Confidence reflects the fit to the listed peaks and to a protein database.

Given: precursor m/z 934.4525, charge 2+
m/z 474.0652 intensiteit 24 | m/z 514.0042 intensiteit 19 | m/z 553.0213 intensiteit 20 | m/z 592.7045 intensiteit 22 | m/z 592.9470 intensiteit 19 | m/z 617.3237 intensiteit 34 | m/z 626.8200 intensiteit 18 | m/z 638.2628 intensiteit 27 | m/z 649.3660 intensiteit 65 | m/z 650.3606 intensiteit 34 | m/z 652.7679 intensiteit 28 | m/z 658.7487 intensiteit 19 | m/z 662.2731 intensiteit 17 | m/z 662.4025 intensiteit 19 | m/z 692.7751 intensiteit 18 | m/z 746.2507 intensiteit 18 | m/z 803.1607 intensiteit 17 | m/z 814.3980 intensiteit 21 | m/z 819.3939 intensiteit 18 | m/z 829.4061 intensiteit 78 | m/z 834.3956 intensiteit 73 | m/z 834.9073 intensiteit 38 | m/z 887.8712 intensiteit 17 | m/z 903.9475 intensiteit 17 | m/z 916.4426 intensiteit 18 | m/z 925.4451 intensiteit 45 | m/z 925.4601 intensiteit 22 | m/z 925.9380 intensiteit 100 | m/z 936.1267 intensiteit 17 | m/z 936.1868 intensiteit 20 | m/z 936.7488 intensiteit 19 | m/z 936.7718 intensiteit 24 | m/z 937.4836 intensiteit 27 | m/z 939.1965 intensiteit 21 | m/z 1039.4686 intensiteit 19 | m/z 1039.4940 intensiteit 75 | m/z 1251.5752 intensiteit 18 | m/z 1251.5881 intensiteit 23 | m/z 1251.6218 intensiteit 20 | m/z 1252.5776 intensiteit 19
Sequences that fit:
- SIKSNSPDSSTDTSGKRT: 0.90
Formula: C73H126N24O33
Calculated monoisotopic mass: 1866.8919 Da
Mass error: -0.8 ppm
Share of listed intensity explained: 45%
Cleavages seen: 5 of 17
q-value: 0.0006
From protein: Poly(A) RNA polymerase, mitochondrial (Mtpap, Q9D0D3)
Position in protein: 563-580
Measured neutral mass: 1866.890 Da
Order taken from the database: S1-I2, K3-S6, P7-D8, S10-D12, T13-T18
Annotation: 925.9380 [parent-NH3++] | 829.4061 [b8] | 1039.4940 [y10] | 834.3956 [y16++] | 649.3660 [y6] | 925.4451 [parent-H2O++] | 617.3237 [b6] | 1252.5776 [y12 13C] | 916.4426 [b9] | 1251.5752 [y12]

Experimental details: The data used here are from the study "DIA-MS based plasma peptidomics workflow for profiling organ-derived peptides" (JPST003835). The sample was obtained from Mus musculus. The study builds a DIA-MS peptidomics workflow for mouse plasma, using organ-derived peptides to make empirical spectral libraries. Peptide extracts from plasma and eleven organs were acquired by DDA and DIA, used to build libraries, and then applied to plasma DIA data. Experimental condition: material: liver; extract: endogenous peptide extract. A protease was not used on the sample before the peptides were measured. The mass spectrometer used for acquisition was timsTOF HT.